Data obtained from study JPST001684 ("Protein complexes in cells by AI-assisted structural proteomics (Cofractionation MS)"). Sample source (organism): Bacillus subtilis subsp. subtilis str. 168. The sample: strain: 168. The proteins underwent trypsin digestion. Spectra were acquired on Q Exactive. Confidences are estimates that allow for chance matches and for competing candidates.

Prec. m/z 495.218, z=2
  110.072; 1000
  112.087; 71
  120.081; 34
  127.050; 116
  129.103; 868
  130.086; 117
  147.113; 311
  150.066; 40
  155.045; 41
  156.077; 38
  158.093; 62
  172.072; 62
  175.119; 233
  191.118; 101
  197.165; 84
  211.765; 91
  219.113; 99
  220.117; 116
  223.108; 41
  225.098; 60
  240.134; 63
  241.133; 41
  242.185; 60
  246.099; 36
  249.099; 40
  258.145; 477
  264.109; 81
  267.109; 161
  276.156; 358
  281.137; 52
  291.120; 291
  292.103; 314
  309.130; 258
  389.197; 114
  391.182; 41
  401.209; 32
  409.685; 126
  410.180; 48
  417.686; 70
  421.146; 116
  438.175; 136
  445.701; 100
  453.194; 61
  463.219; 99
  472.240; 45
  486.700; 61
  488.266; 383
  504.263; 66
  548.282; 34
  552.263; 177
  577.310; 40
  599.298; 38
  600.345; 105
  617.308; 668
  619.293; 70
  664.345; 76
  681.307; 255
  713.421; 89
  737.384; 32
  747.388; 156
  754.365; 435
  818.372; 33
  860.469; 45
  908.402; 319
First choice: GNHEVM(ox)MR (confidence 50%); or GNHEVMM(ox)R (confidence 45%)
Species: Bacillus subtilis
Observed mass: 988.421 Da
Ions assigned for the first candidate: y1+ (175.119), y3+ (453.194), y4+ (552.263), y5+ (681.307), y6+ (818.372), y6++ (409.685), b2+ (172.072), b3+ (309.130), b4+ (438.175), y1-NH3+ (158.093), y3-CH4SO+ (389.197), y4-CH4SO+ (488.266), y5-CH4SO+ (617.308), y6-CH4SO+ (754.365), b2-NH3+ (155.045), b3-H2O+ (291.120), b3-NH3+ (292.103), b4-NH3+ (421.146), a3+ (281.137), a4+ (410.180), p-CH4SO++ (463.219), p-NH3++ (486.700), imm(H) (110.072), imm(R-NH3) (112.087)